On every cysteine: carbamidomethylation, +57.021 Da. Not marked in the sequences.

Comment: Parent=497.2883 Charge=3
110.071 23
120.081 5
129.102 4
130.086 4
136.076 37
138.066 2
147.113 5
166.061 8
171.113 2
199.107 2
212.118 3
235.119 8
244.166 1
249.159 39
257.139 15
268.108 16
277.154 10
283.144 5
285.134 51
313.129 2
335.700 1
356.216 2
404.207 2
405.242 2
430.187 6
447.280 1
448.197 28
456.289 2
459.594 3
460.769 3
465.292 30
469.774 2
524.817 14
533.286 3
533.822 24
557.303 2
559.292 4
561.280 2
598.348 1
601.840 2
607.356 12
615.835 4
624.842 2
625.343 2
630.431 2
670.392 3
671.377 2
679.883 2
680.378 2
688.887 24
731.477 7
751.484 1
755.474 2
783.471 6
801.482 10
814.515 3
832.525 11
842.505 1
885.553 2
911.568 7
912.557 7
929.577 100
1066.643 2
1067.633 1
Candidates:
1. LYFHPTTTRLIK (prob. 99%)
Mods: none
Molecular formula: C71H112N18O17
Calculated mass: 1488.8453 Da
Precursor error: -1.5 ppm
Matched intensity: 86%
Backbone bonds with an ion: 10 of 11
Precursor neutral mass: 1488.843 Da
Interpreted peaks:
m/z 110.071: imm H
m/z 120.081: imm F
m/z 129.102: y1-H2O
m/z 130.086: y1-NH3
m/z 136.076: imm Y
m/z 147.113: y1
m/z 171.113: internal PT-CO
m/z 199.107: internal PT
m/z 235.119: internal HP
m/z 249.159: a2
m/z 257.139: internal FH-CO
m/z 277.154: b2
m/z 285.134: internal FH
m/z 356.216: y9^3
m/z 405.242: y10^3
m/z 448.197: internal YFH
m/z 456.289: y8-H2O^2
m/z 459.594: y11^3
m/z 465.292: y8^2
m/z 524.817: y9-H2O^2
m/z 533.286: a4
m/z 533.822: y9^2
m/z 557.303: internal PTTTR
m/z 559.292: b9^2
m/z 561.280: b4
m/z 598.348: y10-H2O^2
m/z 607.356: y10^2
m/z 615.835: b10^2
m/z 630.431: y5
m/z 670.392: internal PTTTRL
m/z 679.883: y11-H2O^2
m/z 680.378: y11-NH3^2
m/z 688.887: y11^2
m/z 731.477: y6
m/z 814.515: y7-H2O
m/z 832.525: y7
m/z 911.568: y8-H2O
m/z 912.557: y8-NH3
m/z 929.577: y8
m/z 1066.643: y9

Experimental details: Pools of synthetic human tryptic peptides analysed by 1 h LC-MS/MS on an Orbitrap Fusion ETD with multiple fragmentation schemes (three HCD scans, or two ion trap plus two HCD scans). Sample conditions: run type: standard. The experiment used HCD for fragmentation. The sample consists of synthetic peptides.